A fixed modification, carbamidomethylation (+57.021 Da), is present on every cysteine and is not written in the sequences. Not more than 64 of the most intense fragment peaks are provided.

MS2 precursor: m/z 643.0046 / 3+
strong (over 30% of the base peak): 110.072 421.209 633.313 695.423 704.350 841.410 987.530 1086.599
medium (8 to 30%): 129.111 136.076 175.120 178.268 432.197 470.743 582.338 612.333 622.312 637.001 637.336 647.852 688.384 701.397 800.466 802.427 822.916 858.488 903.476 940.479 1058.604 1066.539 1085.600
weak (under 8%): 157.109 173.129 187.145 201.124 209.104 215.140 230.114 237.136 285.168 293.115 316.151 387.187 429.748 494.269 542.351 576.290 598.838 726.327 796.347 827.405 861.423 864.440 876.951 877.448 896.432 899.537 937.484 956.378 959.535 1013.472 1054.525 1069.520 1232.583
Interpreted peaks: y1 +R at 175.120, y4 +SWQ at 576.290, y5 +G at 633.313, y6 +A at 704.350, y7 +H at 841.410, y7^2 at 421.209, y8 +V at 940.479, y8^2 at 470.743, y9 +E at 1069.520, y10 +Y at 1232.583, b2 +RQ at 285.168, b5 +PIS at 582.338, b6 +I at 695.423, b7 +Y at 858.488, b7^2 at 429.748, b8 +E at 987.530, b8^2 at 494.269, b9 +V at 1086.599, b10^2 +H at 612.333, b11^2 +A at 647.852, b15^2 at 876.951, y1-H2O at 157.109, y15-NH3^2 at 877.448, a8 at 959.535, a9 at 1058.604, prec-H2O^3 at 637.001, prec-NH3^3 at 637.336, IS-CO internal at 173.129, IS internal at 201.124, HA internal at 209.104, VH internal at 237.136, YE internal at 293.115, imm(H) at 110.072, imm(Y) at 136.076
Sequence: RQPISIYEVHAGSWQR
How sure: confident, 99%
Modified residues: none
Monoisotopic mass: 1925.9860 Da
Precursor mass error: +3.1 ppm
Matched intensity: 77%
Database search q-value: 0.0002
From protein: 1,4-alpha-glucan branching enzyme GlgB 1 (glgB1, Q2K487)
Location: 254-269
Organism: Rhizobium etli
Observed mass: 1925.992 Da

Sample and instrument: Taxonomy: Rhizobium etli CFN 42. Protease: trypsin. Instrument and fragmentation method: LTQ, HCD.